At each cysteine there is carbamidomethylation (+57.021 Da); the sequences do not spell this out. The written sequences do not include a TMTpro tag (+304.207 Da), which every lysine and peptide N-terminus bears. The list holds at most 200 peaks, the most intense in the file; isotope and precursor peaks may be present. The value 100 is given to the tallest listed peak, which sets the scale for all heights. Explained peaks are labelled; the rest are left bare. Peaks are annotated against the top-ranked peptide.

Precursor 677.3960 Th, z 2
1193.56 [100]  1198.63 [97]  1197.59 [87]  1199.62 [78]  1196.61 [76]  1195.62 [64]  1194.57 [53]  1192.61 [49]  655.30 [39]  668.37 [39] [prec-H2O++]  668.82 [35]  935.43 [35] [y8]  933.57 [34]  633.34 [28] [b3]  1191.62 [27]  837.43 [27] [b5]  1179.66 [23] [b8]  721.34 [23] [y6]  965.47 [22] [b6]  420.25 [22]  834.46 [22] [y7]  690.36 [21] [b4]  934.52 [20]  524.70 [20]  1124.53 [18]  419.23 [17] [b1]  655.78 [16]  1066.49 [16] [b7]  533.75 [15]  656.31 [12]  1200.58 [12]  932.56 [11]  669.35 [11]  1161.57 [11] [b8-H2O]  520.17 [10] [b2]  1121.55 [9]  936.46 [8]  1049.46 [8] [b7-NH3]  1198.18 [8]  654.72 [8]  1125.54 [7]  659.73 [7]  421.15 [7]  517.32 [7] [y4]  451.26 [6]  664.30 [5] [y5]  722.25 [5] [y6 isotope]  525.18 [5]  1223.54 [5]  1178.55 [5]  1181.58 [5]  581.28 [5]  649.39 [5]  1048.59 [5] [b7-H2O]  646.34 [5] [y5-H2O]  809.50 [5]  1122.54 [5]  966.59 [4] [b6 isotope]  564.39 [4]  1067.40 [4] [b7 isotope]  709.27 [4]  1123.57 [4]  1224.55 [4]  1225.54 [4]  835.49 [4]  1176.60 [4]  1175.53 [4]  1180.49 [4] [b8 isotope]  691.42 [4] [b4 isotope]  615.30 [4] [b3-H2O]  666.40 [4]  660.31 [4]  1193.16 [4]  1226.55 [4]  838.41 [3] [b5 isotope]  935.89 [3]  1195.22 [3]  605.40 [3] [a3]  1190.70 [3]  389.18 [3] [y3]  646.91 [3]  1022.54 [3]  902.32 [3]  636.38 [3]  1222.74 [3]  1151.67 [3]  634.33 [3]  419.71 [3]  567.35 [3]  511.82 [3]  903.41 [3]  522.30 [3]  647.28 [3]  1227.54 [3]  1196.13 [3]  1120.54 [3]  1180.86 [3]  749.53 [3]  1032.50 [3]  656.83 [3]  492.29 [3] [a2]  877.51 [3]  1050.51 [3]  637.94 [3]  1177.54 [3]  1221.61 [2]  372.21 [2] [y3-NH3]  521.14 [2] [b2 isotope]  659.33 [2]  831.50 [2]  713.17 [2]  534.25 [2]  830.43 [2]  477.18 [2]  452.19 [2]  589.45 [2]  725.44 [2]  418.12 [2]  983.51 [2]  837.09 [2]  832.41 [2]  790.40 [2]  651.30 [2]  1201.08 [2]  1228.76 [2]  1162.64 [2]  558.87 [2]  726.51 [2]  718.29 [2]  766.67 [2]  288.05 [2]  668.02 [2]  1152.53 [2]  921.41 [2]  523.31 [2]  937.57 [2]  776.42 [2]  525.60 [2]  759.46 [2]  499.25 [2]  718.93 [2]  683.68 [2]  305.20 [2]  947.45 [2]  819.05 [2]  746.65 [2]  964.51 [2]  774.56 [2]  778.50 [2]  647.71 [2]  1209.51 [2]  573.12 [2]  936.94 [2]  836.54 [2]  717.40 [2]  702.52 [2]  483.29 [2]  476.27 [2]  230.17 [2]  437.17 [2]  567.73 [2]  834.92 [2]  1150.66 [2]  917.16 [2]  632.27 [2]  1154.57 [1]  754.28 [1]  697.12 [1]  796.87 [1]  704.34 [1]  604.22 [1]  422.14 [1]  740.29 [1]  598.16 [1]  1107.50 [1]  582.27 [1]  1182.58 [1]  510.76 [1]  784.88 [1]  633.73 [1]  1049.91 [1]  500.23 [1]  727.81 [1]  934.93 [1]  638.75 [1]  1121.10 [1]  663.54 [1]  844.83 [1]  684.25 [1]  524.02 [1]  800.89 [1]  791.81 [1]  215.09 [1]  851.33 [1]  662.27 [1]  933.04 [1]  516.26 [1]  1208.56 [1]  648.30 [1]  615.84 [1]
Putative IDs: {"NTLGFQTLR": "99%"}
Mods: only the fixed ones
Calculated monoisotopic mass: 1352.7737 Da
Precursor error: +2.8 ppm
Intensity explained: 22%
Precursor neutral mass: 1352.777 Da

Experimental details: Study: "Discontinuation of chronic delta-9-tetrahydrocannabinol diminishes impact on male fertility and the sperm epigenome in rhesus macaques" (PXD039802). The sample is from Macaca mulatta. Recorded for this sample: run type: fraction series; material: seminal fluid; mixed conditions: pre-THC, moderate THC, heavy THC and post-discontinuation samples plus pooled reference. Enzyme: trypsin. Measurements were performed with Orbitrap Fusion as the instrument. Low-resolution MS/MS; allow 0.5 m/z on fragment masses.